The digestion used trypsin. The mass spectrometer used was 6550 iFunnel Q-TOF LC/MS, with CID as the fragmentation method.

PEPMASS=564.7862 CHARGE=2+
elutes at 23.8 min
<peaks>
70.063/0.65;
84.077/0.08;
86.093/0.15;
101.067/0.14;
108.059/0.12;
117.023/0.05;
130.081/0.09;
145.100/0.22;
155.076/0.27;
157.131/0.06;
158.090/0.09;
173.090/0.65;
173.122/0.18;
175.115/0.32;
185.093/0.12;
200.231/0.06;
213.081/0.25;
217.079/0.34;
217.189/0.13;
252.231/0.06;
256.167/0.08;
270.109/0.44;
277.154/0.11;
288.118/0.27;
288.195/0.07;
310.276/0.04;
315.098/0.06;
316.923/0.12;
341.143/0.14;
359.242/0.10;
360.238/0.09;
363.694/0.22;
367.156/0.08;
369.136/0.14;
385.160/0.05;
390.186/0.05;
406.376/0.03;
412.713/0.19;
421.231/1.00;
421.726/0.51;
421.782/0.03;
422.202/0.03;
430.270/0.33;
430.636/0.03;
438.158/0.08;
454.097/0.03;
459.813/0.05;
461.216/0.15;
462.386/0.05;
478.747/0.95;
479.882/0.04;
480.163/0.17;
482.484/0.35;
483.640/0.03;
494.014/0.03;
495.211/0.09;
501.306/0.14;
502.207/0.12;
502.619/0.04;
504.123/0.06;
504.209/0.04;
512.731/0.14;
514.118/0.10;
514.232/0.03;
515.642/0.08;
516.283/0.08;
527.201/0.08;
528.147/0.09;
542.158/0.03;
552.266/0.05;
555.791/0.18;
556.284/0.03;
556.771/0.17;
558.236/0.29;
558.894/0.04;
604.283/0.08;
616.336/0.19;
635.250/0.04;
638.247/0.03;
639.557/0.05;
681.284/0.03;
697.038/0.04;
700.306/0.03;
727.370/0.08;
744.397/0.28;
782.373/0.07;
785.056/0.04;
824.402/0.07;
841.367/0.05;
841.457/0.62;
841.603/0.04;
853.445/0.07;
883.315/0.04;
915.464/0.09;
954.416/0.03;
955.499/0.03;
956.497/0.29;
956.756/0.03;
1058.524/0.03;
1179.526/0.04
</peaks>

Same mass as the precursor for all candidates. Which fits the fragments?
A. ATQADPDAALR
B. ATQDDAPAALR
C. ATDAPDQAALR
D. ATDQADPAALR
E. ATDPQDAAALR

Best fit: E

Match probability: 0.99
Annotation:
359.242: y3+
430.270: y4+
501.306: y5+
616.336: y6+
744.397: y7+
841.457: y8+
421.231: y8++
956.497: y9+
478.747: y9++
173.090: b2+
288.118: b3+
841.367: b9+
158.090: y1-NH3+
727.370: y7-NH3+
363.694: y7-H2O++
412.713: y8-NH3++
270.109: b3-H2O+
367.156: b4-H2O+
495.211: b5-H2O+
681.284: b7-H2O+
145.100: a2+
555.791: p-H2O++
217.079: internal TD
256.167: internal AAL
341.143: internal DPQ
70.063: immonium P
86.093: immonium L/I